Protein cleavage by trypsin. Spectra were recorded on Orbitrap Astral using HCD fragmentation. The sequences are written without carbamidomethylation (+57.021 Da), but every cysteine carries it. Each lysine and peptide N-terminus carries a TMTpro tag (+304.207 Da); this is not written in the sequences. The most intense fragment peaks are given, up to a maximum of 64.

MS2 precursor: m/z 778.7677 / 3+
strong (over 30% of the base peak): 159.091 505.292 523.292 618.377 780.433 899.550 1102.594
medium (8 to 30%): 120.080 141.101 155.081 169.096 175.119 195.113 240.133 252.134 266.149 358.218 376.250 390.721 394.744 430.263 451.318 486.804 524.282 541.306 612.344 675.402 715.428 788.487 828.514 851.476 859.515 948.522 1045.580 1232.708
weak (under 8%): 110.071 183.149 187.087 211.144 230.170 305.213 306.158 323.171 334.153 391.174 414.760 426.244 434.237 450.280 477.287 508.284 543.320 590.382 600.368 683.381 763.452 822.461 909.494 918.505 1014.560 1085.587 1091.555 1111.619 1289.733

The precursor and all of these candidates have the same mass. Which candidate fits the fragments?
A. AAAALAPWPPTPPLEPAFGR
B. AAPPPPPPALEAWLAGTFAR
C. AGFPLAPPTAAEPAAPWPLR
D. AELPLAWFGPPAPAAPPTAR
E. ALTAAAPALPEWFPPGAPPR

D (AELPLAWFGPPAPAAPPTAR).

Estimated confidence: firm, 99%
Annotation: {"Imm-F": 120.080, "internal-PA-CO": 141.101, "internal-GP": 155.081, "Imm-W": 159.091, "internal-PA": 169.096, "y1": 175.119, "internal-LP-CO": 183.149, "internal-PP": 195.113, "internal-LP": 211.144, "internal-APA": 240.133, "internal-GPP": 252.134, "internal-PPA": 266.149, "whole tag": 305.213, "internal-WF-CO": 306.158, "internal-GPPA": 323.171, "internal-WF": 334.153, "b1": 376.250, "y8^2+": 390.721, "internal-WFG": 391.174, "y9^2+": 426.244, "internal-PPAPA": 434.237, "b2": 505.292, "y11^2+": 523.292, "y5-NH3": 524.282, "y5": 541.306, "a3": 590.382, "b3-H2O": 600.368, "y6": 612.344, "b3": 618.377, "y7": 683.381, "b4": 715.428, "y8": 780.433, "b5": 828.514, "y9": 851.476, "b6": 899.550, "y10": 948.522, "y11": 1045.580, "y12-NH3": 1085.587, "y12": 1102.594, "b8": 1232.708, "b9": 1289.733}